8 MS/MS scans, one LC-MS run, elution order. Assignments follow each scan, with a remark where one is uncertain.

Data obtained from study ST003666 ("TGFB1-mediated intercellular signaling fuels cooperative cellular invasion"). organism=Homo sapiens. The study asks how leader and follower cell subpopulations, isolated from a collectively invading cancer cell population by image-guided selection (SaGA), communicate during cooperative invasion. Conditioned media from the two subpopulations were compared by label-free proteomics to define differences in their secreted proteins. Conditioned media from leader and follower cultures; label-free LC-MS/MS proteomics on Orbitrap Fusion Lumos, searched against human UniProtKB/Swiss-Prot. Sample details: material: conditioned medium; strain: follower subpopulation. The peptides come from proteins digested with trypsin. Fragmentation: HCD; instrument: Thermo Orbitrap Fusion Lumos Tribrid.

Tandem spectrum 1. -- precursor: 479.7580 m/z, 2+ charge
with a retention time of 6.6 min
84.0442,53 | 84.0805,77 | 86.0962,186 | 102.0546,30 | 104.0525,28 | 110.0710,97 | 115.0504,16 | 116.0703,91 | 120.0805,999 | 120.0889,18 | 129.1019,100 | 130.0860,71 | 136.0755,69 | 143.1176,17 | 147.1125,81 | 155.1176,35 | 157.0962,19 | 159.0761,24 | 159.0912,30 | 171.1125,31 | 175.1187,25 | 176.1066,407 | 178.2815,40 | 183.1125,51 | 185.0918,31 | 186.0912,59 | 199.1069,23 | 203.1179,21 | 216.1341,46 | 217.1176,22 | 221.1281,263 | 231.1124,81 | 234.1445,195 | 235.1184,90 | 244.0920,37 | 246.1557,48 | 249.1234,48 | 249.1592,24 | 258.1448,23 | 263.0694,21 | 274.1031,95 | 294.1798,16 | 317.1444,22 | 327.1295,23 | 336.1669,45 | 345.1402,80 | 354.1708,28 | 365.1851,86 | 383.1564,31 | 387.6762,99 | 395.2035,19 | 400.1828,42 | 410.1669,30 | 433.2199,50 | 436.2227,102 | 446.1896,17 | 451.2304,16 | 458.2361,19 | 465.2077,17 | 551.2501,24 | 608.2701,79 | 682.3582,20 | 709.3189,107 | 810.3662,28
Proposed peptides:
1. LGSLHPHTP	70%
Assignments:
* 86.0962 = imm L/I
* 110.0710 = imm H
* 116.0703 = y1
* 433.2199 = y4-H2O
* 336.1669 = y3-H2O
* 171.1125 = b2
* 258.1448 = b3
* 199.1069 = y2-H2O
* 217.1176 = y2
* 143.1176 = a2
* 451.2304 = y4

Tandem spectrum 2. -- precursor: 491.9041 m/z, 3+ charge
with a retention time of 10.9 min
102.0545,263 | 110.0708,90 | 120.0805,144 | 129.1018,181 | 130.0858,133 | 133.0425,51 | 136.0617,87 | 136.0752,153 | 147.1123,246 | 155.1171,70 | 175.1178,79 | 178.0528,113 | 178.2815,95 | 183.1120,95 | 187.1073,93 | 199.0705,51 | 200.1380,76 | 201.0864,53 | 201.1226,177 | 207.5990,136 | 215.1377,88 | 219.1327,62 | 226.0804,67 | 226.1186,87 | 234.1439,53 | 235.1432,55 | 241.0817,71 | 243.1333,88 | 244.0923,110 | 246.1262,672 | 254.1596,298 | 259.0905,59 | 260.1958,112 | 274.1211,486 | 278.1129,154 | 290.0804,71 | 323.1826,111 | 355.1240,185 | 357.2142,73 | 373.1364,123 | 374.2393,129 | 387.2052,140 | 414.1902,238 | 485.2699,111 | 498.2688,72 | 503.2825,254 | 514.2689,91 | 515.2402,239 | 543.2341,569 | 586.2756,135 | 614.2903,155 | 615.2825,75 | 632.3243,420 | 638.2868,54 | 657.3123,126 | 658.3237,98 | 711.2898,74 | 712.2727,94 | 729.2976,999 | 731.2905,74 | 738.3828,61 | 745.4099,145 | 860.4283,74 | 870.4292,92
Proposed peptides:
1. RPC[Carbamidomethyl]EADLEENIK	99%
Formula: C60H100N18O23S
Protein: CCN family member 2 (CCN2, P29279)
Location: 240-251
Termini: one end was not made by the enzyme
Assignments:
* 729.2976 = b6
* 543.2341 = b4
* 632.3243 = y5
* 254.1596 = b2
* 102.0545 = imm E
* 503.2825 = y4
* 147.1123 = y1
* 515.2402 = a4
* 414.1902 = b3
* 355.1240 = int. EEN-H2O
* 129.1018 = y1-H2O
* 745.4099 = y6
* 207.5990 = b3^2
* 130.0858 = y1-NH3
* 374.2393 = y3
* 373.1364 = int. EEN
* 260.1958 = y2
* 485.2699 = y4-H2O
* 244.0923 = int. EN
* 712.2727 = b6-NH3
* 215.1377 = int. LE-CO
* 243.1333 = int. LE
* 711.2898 = b6-H2O
* 860.4283 = y7
* 357.2142 = y3-NH3
* 290.0804 = int. C[Carbamidomethyl]E
* 241.0817 = int. EE-H2O
* 226.0804 = int. EN-H2O
* 259.0905 = int. EE
* 201.0864 = int. EA
* 133.0425 = imm C(cam)

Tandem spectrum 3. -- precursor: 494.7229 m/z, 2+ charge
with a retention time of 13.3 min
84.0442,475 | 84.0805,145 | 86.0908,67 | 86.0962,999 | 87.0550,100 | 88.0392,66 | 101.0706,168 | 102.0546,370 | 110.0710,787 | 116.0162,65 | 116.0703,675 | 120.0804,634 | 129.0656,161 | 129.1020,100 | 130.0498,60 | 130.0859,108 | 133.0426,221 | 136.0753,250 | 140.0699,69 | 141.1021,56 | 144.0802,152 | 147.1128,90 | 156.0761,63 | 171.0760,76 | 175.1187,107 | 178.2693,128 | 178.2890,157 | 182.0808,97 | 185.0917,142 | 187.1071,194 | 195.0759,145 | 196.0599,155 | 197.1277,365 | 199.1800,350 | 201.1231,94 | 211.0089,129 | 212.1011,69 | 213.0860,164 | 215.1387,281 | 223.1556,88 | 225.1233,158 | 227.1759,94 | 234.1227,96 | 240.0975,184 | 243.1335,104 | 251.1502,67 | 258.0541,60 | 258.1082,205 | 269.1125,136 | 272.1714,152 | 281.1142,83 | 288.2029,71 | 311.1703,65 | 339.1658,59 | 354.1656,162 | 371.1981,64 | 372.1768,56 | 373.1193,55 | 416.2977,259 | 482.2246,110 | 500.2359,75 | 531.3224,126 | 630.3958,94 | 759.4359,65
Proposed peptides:
1. ELEQVC[Carbamidomethyl]NP	95%
Formula: C40H65N11O16S
Protein: Heat shock 70 kDa protein 1A (HSPA1A, P0DMV8)
Location: 598-605
Termini: one end was not made by the enzyme
Assignments:
* 86.0962 = imm L/I
* 116.0703 = y1
* 84.0442 = imm E-H2O
* 102.0546 = a1
* 215.1387 = a2
* 133.0426 = imm C(cam)
* 101.0706 = imm Q
* 213.0860 = y2-NH3
* 354.1656 = b3-H2O
* 225.1233 = b2-H2O
* 482.2246 = b4-H2O
* 243.1335 = b2
* 87.0550 = imm N
* 500.2359 = b4
* 212.1011 = y2-H2O
* 372.1768 = b3
* 373.1193 = y3-NH3

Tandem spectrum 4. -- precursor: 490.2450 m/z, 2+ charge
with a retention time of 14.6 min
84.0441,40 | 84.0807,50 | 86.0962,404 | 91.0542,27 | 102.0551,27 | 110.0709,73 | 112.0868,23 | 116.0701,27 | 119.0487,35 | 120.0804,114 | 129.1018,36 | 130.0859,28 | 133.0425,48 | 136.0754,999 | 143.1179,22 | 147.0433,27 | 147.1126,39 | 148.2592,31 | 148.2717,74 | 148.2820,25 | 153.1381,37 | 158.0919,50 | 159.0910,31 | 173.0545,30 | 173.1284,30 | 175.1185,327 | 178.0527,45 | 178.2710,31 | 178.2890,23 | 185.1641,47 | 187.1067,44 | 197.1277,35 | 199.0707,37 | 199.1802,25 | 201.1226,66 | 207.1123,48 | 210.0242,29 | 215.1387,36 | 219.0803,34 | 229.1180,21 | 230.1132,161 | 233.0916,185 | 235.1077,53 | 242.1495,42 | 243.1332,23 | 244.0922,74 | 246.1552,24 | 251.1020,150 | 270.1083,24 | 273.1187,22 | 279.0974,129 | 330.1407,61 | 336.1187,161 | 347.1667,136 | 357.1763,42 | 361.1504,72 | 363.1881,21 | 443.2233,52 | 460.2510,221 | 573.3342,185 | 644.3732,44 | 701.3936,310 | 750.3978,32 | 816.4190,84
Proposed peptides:
1. YDGALLGDR	99%
Formula: C42H66N12O15
Protein: Eukaryotic translation initiation factor 4H (EIF4H, Q15056)
Location: 101-109
Termini: one end was not made by the enzyme
Assignments:
* 136.0754 = imm Y
* 86.0962 = imm L/I
* 175.1185 = y1
* 701.3936 = y7
* 460.2510 = y4
* 573.3342 = y5
* 336.1187 = b3
* 251.1020 = a2
* 347.1667 = y3
* 279.0974 = b2
* 816.4190 = y8
* 244.0922 = int. DGA
* 330.1407 = y3-NH3
* 443.2233 = y4-NH3
* 158.0919 = y1-NH3
* 644.3732 = y6
* 242.1495 = int. GAL
* 357.1763 = int. DGAL
* 173.0545 = int. DG
* 112.0868 = imm R-NH3
* 273.1187 = y2-NH3

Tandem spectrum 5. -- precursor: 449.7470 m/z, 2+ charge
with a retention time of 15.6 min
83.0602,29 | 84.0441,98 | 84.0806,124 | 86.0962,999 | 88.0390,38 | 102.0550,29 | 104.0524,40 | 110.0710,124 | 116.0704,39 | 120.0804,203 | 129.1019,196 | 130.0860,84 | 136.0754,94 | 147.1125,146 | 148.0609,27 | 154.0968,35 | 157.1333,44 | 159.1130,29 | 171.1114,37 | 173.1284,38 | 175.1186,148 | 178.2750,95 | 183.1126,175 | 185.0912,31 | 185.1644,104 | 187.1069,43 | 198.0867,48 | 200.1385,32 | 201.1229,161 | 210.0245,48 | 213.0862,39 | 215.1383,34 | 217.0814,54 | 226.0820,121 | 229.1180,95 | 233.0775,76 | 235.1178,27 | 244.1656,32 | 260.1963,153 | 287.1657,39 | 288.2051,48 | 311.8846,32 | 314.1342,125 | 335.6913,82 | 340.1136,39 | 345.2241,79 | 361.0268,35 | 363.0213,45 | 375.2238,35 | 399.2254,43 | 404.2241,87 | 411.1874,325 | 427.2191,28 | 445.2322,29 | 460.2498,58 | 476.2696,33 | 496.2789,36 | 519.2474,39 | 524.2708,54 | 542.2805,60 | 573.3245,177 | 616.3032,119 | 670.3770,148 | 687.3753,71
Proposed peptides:
1. LDPPTDLK	99%
Formula: C40H67N9O14
Protein: Vesicle-associated membrane protein-associated protein A (VAPA, Q9P0L0)
Location: 17-24
Termini: one end was not made by the enzyme
Assignments:
* 86.0962 = imm L/I
* 411.1874 = int. DPPT
* 129.1019 = y1-H2O
* 573.3245 = y5
* 201.1229 = a2
* 260.1963 = y2
* 670.3770 = y6
* 147.1125 = y1
* 314.1342 = int. PTD
* 84.0806 = imm K-NH3
* 229.1180 = b2
* 130.0860 = y1-NH3
* 335.6913 = y6^2
* 524.2708 = b5
* 287.1657 = y5^2
* 88.0390 = imm D
* 496.2789 = a5
* 375.2238 = y3
* 476.2696 = y4
* 427.2191 = int. PTDL

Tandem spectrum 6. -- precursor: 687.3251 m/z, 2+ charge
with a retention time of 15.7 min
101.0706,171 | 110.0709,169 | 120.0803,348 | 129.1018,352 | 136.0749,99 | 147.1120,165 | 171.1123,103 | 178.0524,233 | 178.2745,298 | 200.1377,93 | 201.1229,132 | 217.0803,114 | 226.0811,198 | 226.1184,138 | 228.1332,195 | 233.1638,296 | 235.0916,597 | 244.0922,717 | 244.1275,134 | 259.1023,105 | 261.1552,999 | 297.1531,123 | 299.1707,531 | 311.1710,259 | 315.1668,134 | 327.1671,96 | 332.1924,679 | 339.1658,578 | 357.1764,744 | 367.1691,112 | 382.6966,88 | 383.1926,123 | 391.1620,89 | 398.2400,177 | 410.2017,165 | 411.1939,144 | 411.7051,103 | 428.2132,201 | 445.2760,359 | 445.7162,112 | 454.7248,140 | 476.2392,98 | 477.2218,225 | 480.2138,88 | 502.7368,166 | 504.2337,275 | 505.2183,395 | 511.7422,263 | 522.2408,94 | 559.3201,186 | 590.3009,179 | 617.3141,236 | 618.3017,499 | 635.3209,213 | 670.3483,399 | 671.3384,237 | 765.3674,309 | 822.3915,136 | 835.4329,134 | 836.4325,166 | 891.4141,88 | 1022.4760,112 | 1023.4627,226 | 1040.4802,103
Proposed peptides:
1. QQQHLFGSNVTD	85%
Formula: C58H88N18O21
Protein: Serotransferrin (TF, P02787)
Location: 622-633
Termini: one end was not made by the enzyme
Assignments:
* 235.0916 = y2
* 618.3017 = b5-NH3
* 505.2183 = b4-NH3
* 120.0803 = imm F
* 765.3674 = b6-NH3
* 504.2337 = b4-H2O
* 511.7422 = b9-H2O^2
* 617.3141 = b5-H2O
* 1023.4627 = b9-NH3
* 635.3209 = b5
* 101.0706 = a1
* 110.0709 = imm H
* 454.7248 = b8-H2O^2
* 822.3915 = b7-NH3
* 315.1668 = int. NVT
* 297.1531 = int. NVT-H2O
* 383.1926 = b6-NH3^2
* 217.0803 = y2-H2O
* 367.1691 = b3-H2O
* 1022.4760 = b9-H2O
* 259.1023 = int. GSN
* 1040.4802 = b9
* 411.7051 = b7-NH3^2
* 522.2408 = b4
* 382.6966 = b6-H2O^2

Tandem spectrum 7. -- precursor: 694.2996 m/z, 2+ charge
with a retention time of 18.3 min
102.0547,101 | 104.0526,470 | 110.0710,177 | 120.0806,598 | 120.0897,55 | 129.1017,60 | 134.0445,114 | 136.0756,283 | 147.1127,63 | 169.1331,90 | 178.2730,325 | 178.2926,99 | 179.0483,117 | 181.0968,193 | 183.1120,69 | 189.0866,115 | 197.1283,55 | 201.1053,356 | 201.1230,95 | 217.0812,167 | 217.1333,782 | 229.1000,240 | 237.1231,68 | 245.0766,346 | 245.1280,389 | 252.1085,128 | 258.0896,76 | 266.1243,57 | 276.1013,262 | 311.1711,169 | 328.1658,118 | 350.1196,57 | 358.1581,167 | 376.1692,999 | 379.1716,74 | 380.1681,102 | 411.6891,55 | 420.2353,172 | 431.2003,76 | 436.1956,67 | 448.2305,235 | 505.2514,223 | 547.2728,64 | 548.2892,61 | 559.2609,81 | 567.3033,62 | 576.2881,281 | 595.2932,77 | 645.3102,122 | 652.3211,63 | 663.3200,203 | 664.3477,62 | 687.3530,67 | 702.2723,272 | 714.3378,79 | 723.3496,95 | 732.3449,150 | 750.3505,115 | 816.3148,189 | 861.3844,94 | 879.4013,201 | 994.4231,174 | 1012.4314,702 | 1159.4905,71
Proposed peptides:
1. MPFPVNHGASSED	99%
Formula: C59H86N16O21S
Protein: Ubiquitin carboxyl-terminal hydrolase isozyme L1 (UCHL1, P09936)
Location: 179-191
Termini: one end was not made by the enzyme
Assignments:
* 376.1692 = b3
* 217.1333 = int. PF-CO
* 1012.4314 = y10
* 120.0806 = imm F
* 104.0526 = imm M
* 245.1280 = int. PF
* 201.1053 = a2
* 245.0766 = y2-H2O
* 576.2881 = int. PVNHGA
* 702.2723 = y7
* 229.1000 = b2
* 448.2305 = int. PVNH
* 505.2514 = int. PVNHG
* 816.3148 = y8
* 110.0710 = imm H
* 994.4231 = y10-H2O
* 311.1711 = int. PVN
* 358.1581 = b3-H2O
* 217.0812 = int. SE
* 252.1085 = int. NH
* 189.0866 = int. SE-CO
* 134.0445 = y1
* 380.1681 = int. NHGA
* 102.0547 = imm E
* 169.1331 = int. PV-CO
* 1159.4905 = y11
* 266.1243 = int. HGA
* 350.1196 = y3
* 197.1283 = int. PV

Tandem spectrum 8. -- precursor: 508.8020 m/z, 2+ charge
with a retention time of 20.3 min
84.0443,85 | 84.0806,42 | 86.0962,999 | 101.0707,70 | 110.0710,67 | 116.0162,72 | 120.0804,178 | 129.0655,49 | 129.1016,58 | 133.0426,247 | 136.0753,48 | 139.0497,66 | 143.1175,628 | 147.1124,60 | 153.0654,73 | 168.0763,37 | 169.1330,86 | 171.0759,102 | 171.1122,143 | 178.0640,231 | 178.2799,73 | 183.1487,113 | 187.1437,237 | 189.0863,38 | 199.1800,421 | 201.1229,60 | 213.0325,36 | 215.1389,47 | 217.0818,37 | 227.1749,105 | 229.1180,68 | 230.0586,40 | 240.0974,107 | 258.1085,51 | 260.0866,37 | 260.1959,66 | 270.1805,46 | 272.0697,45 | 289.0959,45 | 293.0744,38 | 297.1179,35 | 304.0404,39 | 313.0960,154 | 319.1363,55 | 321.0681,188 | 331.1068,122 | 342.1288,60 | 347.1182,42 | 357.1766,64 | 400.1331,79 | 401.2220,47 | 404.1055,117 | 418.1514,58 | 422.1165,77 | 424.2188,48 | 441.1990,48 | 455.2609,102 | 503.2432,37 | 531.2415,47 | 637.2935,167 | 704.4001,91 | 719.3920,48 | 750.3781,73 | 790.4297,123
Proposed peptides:
1. LIASSGDIIK	45%
Assignments:
* 86.0962 = imm L/I
* 199.1800 = a2
* 790.4297 = y8
* 227.1749 = b2
* 260.1959 = y2
* 147.1124 = y1
* 129.1016 = y1-H2O
* 719.3920 = y7
* 347.1182 = int. SSGD
* 84.0806 = imm K-NH3
* 260.0866 = int. SGD